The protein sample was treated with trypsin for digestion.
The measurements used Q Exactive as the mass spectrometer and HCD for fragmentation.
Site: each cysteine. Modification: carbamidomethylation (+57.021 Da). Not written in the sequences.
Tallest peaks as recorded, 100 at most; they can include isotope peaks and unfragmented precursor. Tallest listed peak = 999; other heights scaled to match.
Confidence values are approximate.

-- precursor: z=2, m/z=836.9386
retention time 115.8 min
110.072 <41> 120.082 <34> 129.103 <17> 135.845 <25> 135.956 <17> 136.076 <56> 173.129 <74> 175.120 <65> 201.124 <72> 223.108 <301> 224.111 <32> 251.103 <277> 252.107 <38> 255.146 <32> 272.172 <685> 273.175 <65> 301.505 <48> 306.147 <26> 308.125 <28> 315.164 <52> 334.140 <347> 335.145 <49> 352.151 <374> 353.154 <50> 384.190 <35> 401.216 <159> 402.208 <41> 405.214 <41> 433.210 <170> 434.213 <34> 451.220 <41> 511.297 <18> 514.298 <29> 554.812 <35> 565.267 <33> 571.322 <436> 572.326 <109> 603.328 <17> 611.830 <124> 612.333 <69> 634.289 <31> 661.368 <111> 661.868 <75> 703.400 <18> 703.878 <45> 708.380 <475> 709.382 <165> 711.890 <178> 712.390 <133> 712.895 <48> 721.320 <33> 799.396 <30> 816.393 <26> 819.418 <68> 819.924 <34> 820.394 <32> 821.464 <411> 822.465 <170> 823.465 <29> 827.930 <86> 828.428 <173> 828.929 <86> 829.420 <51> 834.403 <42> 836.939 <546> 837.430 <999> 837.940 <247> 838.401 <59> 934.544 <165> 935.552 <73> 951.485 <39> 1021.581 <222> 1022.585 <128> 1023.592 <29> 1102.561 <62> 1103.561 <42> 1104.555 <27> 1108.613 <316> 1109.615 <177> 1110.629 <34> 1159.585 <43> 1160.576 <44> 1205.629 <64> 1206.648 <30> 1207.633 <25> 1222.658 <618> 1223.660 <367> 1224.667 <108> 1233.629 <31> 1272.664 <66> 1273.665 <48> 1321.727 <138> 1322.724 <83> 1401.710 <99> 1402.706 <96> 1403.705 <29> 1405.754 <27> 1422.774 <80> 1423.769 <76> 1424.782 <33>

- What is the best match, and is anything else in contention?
  SYTVNSSILHGIEPR, probability 99%

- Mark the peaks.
  272.172: y_2+; 1222.658: y_11+; 836.939: prec++; 708.380: y_6+; 571.322: y_5+; 821.464: y_7+; 352.151: b_3+; 1223.660: y_11+ iso1; 334.140: b_3-H2O+; 1108.613: y_10+; 223.108: a_2+; 251.103: b_2+; 1021.581: y_9+; 711.890: y_13++; 1109.615: y_10+ iso1; 828.428: prec-NH3++; 433.210: b_4-H2O+; 822.465: y_7+ iso1; 934.544: y_8+; 709.382: y_6+ iso1; 401.216: y_3+; 1321.727: y_12+; 712.390: y_13++ iso1; 1022.585: y_9+ iso1; 611.830: y_11++; 661.368: y_12++; 572.326: y_5+ iso1; 1224.667: y_11+ iso2; 1401.710: b_13+; 1402.706: b_13+ iso1; 828.929: prec-NH3++ iso1; 827.930: prec-H2O++; 1322.724: y_12+ iso1; 1422.774: y_13+; 1423.769: y_13+ iso1; 661.868: y_12++ iso1; 173.129: int TV-CO; 935.552: y_8+ iso1; 201.124: int TV; 612.333: y_11++ iso1; 1272.664: b_12+; 175.120: y_1+; 273.175: y_2+ iso1; 1205.629: y_11-NH3+; 1102.561: b_10+; 136.076: imm(Y); 353.154: b_3+ iso1; 335.145: b_3-H2O+ iso1; 1273.665: b_12+ iso1; 712.895: y_13++ iso2; 1159.585: b_11+; 834.403: b_8-H2O+; 1103.561: b_10+ iso1; 110.072: imm(H); 451.220: b_4+; 252.107: b_2+ iso1; 384.190: y_3-NH3+; 554.812: y_10++; 434.213: b_4-H2O+ iso1; 1424.782: y_13+ iso2; 565.267: b_5+; 721.320: b_7-H2O+; 224.111: a_2+ iso1; 255.146: y_2-NH3+; 634.289: b_6-H2O+; 823.465: y_7+ iso2; 1403.705: b_13+ iso2; 514.298: y_4+; 1023.592: y_9+ iso2; 1104.555: b_10+ iso2; 1405.754: y_13-NH3+; 511.297: y_9++

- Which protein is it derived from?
  Protein phosphatase 6 regulatory subunit 2 (PPP6R2, A0A8V0XL34, Gallus gallus), residues 297 to 311.